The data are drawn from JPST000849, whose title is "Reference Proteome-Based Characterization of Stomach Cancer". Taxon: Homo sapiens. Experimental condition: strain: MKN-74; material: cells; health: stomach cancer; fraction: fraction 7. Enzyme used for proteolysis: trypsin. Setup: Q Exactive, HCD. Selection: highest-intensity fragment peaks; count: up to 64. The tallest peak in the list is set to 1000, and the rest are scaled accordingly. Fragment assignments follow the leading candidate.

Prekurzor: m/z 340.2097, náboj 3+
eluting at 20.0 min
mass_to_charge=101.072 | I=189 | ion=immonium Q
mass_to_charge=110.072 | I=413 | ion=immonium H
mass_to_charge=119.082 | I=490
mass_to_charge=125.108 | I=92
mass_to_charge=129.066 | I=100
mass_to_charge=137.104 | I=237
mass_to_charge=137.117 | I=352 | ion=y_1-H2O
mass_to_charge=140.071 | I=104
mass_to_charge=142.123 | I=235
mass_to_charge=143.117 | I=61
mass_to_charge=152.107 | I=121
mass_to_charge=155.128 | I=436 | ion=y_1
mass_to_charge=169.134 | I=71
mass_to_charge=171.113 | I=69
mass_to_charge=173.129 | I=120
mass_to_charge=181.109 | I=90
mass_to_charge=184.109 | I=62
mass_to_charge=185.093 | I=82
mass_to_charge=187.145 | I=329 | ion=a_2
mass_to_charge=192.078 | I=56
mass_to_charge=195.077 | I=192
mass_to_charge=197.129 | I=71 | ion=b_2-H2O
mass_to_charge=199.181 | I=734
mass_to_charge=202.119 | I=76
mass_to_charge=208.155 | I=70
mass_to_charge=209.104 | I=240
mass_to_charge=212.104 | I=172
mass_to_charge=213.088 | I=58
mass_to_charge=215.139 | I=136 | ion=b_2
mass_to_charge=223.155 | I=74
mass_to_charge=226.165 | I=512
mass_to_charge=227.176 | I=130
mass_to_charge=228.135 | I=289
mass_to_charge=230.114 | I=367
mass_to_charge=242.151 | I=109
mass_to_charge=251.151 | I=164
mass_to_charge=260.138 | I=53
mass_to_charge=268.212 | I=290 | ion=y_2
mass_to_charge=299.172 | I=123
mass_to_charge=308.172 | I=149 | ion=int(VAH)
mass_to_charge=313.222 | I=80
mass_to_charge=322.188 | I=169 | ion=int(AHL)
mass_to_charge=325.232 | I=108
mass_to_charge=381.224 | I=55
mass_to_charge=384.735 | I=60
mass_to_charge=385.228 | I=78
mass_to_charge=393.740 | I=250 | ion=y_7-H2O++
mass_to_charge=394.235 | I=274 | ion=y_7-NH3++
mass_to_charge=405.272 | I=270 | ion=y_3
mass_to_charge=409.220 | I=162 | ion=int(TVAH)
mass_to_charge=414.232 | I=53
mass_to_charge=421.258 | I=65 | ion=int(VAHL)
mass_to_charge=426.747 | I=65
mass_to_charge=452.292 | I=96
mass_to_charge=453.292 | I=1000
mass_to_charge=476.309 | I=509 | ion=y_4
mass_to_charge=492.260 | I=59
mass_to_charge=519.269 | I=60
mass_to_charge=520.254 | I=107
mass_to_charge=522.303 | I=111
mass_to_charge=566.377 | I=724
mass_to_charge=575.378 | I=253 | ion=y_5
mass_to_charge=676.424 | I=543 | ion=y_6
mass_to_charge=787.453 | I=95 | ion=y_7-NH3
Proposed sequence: LTQTVAHLK[Label:13C(6)15N(2)]
Estimated probability: 0.99
Modifications: a heavy SILAC label on K9 | Calculated mass: 1017.6062 Da | Mass error: +1.0 ppm | Bonds covered: 7 of 8 | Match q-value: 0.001 | Protein match: Ubiquitin-like protein ISG15 (ISG15, P05161) | Location: 100-108 | Species: Homo sapiens | Residues the ladder does not order: L1-T2